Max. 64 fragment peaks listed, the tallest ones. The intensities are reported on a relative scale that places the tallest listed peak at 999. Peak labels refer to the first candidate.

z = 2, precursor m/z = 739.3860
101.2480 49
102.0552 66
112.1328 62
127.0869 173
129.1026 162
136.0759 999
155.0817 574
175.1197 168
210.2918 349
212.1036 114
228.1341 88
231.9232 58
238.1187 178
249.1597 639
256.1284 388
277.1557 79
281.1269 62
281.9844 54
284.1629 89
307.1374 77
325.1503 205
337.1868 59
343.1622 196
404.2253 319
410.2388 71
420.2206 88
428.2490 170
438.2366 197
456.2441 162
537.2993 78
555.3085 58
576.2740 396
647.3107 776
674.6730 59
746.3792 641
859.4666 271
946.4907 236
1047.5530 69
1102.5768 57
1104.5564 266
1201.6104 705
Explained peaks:
- 127.0869: int PG-CO
- 136.0759: immonium Y
- 155.0817: int PG
- 175.1197: y1
- 228.1341: int VAG
- 238.1187: int PGT-H2O
- 249.1597: a2
- 256.1284: int PGT
- 277.1557: b2
- 343.1622: int PGTS
- 404.2253: y3
- 456.2441: int PGTSL
- 576.2740: y5
- 647.3107: y6
- 746.3792: y7
- 859.4666: y8
- 946.4907: y9
- 1047.5530: y10
- 1104.5564: y11
- 1201.6104: y12
ID: LYPGTSLVAGDQTR (confident)
PTMs: none
Mass error: +0.1 ppm
Matched intensity: 77%
Bonds covered: 10 of 13
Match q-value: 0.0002
Protein match: DctP family TRAP transporter solute-binding subunit (H16_A1328, Q0KC03)
Neutral mass: 1476.757 Da
Order not shown by the fragments: L1-Y2, G10-D11, Q12-T13

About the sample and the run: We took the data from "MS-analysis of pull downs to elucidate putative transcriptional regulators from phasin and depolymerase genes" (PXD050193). The sample originates from Cupriavidus necator H16. Promoter pull-down assays with crude protein extracts of a Ralstonia eutropha (Cupriavidus necator) H16-derived PHA copolymer-producing strain were used to find putative transcriptional regulators of the phasin gene phaP1 and the depolymerase genes phaZ3 and phaZ5. Extracts came from the growth phase (24 h, basal PHA) and the PHA-accumulation phase (72 h) on canola oil. The sample: strain: Re2058/pCB113 (derived from H16); material: promoter pull-down eluate from crude protein extract; medium: mineral salts medium with canola oil and urea; treatment: promoter DNA pull-down. Digested with trypsin. Spectra from Q Exactive HF. Fragment peaks have been charge-reduced to 1+ wherever their charge could be determined.